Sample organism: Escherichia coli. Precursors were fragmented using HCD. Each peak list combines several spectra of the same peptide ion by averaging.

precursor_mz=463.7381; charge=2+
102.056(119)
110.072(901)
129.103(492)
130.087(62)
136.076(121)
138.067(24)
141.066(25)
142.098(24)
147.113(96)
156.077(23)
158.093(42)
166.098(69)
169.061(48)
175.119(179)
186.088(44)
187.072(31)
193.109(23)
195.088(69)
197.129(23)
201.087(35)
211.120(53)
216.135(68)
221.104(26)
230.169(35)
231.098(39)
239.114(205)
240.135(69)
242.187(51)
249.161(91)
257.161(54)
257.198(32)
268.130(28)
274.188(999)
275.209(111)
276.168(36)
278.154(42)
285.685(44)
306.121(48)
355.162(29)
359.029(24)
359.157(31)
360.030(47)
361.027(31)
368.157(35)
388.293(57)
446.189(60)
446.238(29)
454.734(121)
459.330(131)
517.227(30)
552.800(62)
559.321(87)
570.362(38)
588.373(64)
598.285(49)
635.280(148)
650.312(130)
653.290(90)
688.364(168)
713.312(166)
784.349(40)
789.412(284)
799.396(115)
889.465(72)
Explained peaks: {"y1": 175.119, "y2": 274.188, "y4": 446.238, "y5": 559.321, "y6": 688.364, "y7": 789.412, "b2": 239.114, "b3": 368.157, "b6": 653.290, "y1-NH3": 158.093, "y2-NH3": 257.161, "b2-H2O": 221.104, "b6-H2O": 635.280, "a2": 211.120, "precursor-H2O++": 454.734, "int(TE)": 231.098, "imm E": 102.056, "imm H": 110.072}
Plausible peptides:
- HTEIGDVR 99%
Molecular formula: C38H63N13O14; Theoretical neutral mass: 925.4617 Da; Stretches of unproven order: G5-D6